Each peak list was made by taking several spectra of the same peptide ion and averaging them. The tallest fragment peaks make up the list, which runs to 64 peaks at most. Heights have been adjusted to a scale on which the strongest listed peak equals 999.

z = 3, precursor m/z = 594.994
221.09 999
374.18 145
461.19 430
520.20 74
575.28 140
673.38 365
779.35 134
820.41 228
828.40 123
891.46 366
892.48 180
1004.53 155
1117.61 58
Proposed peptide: TFTSTQLLAM[Oxidation]VLSNLK - good
Theoretical neutral mass: 1781.9597 Da
Explained intensity: 87%
Bond coverage: 7 of 15
Annotation:
- a2, 221.09
- y3, 374.18
- y4, 461.19
- b5-H2O, 520.20
- y6, 673.38
- b7, 779.35
- y7, 820.41
- y8, 891.46
- y9, 1004.53
- y10, 1117.61

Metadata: Sample origin: Zea mays. The peptide ions were fragmented by HCD. Fragment m/z values are accurate only to about 0.5.